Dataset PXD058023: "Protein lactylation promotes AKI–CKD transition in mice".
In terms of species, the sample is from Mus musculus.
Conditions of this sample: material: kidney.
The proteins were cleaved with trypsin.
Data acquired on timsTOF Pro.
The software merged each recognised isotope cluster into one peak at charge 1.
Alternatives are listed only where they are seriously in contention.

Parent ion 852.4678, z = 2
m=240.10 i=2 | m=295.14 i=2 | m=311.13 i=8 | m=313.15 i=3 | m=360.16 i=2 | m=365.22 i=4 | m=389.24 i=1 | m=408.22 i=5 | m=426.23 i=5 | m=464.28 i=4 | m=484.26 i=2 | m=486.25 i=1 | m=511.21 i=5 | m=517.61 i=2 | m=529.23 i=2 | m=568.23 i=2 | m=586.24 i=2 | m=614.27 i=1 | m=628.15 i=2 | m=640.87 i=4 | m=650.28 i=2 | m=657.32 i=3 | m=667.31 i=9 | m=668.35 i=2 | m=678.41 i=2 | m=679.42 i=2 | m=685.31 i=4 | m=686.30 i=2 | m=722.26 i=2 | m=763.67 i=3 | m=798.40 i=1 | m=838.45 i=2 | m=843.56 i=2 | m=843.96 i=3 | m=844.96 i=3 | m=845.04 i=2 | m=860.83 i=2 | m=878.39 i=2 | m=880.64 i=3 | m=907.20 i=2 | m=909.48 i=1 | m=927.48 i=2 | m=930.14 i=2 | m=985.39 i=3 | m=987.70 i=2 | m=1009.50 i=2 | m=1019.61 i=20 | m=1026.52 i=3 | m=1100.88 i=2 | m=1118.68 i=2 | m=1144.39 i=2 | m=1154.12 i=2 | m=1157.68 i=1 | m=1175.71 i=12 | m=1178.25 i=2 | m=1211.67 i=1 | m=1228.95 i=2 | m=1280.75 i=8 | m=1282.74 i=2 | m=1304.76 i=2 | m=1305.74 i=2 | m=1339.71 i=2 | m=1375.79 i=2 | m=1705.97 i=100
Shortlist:
#1 EQAAEGVDLIK[+86.0368]VFAK (90%)
Chemical formula: C77H126N18O25 | Mass error: +4.0 ppm | Matched intensity: 33% | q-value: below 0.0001 | Protein: Small ribosomal subunit protein mS22 (Mrps22, Q9CXW2) | Protein positions: 318-332 | Order not shown by the fragments: E1-A3, D8-I10, F13-K15
Peak assignments: 240.10 (b2-18) | 311.13 (b3-18) | 365.22 (y3) | 464.28 (y4) | 511.21 (b5-18) | 529.23 (b5) | 568.23 (b6-18) | 586.24 (b6) | 657.32 (a7) | 667.31 (b7-18) | 678.41 (y5) | 685.31 (b7) | 843.96 (precursor-17^2+) | 1009.50 (b10-17) | 1019.61 (y8) | 1026.52 (b10) | 1118.68 (y9) | 1157.68 (y10-18) | 1175.71 (y10) | 1304.76 (y11) | 1339.71 (b12) | 1375.79 (y12)